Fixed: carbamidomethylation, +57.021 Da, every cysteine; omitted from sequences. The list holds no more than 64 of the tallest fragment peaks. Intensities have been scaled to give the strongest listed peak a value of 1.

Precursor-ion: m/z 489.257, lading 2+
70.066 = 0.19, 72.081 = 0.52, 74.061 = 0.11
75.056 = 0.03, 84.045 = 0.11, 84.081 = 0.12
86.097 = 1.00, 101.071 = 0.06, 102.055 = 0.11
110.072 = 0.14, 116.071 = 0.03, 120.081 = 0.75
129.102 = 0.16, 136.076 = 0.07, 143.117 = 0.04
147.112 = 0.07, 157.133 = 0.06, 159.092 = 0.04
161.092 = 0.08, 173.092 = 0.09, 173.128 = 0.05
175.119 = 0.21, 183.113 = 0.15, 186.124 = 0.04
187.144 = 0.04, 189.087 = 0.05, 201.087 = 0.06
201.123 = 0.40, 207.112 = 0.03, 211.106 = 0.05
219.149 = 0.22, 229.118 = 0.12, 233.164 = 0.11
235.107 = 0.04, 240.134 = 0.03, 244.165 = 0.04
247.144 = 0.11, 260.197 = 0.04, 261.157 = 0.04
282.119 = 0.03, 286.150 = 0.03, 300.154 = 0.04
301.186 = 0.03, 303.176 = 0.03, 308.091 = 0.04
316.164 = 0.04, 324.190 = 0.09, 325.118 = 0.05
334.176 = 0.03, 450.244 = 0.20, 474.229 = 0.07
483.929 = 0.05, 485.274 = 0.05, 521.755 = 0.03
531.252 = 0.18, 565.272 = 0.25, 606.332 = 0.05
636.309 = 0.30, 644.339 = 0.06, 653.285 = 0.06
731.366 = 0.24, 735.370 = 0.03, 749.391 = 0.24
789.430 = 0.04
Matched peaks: 175.119 is y1; 474.229 is y4; 531.252 is y5; 644.339 is y6; 731.366 is y7; 247.144 is b2; 334.176 is b3; 316.164 is b3-H2O; 219.149 is a2; 173.128 is int. SL-CO; 183.113 is int. SL-H2O; 201.123 is int. SL; 207.112 is int. FS-CO; 235.107 is int. FS; 70.066 is Imm-P; 72.081 is Imm-V; 86.097 is Imm-L/I; 120.081 is Imm-F
Rank 1: VFSLGPSDR
Confidence: confident, 99%
PTMs: none; Formula: C43H68N12O14; Intensity explained: 54%; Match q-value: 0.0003; Order taken from the database: V1-F2, P6-D8

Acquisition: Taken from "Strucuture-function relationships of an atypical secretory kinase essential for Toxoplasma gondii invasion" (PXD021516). Taxon: Toxoplasma gondii GT1. The peptides result from digestion with trypsin. Acquired on Q Exactive Plus.